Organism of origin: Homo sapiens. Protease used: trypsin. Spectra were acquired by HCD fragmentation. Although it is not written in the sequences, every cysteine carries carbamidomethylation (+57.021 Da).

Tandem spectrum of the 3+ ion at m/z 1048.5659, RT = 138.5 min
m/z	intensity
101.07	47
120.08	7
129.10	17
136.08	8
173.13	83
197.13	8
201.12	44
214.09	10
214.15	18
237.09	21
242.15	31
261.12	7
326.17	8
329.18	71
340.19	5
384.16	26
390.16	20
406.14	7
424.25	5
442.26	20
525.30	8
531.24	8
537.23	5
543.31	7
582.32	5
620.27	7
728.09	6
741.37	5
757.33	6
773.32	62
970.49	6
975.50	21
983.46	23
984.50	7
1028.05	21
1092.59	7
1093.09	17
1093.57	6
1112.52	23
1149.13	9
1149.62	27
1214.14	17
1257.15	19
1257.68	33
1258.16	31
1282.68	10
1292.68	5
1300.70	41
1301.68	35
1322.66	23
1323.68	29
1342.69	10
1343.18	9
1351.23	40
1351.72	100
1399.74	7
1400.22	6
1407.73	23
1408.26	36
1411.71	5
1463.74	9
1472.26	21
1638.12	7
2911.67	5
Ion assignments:
Q immonium	101.07
y1-H2O	129.10
a2	173.13
b2	201.12
internal QL-CO	214.15
internal QL	242.15
b3	329.18
b4-H2O	424.25
b4	442.26
b5-H2O	525.30
b5	543.31
y19 2+	1093.09
y20 2+	1149.62
y21 2+	1214.14
y22 2+	1257.68
y23-NH3 2+	1292.68
y24-H2O 2+	1342.69
y24-NH3 2+	1343.18
y24 2+	1351.72
y25-NH3 2+	1399.74
y25 2+	1408.26
y26 2+	1472.26
Candidate: TVQLTSSELESTLETLKAEN[+0.9840]QPIRDVLK, 50%; alternatively TVQLTSSELESTLETLKAENQ[+0.9840]PIRDVLK, 35%
Protein's organism: Homo sapiens
Precursor neutral mass: 3142.676 Da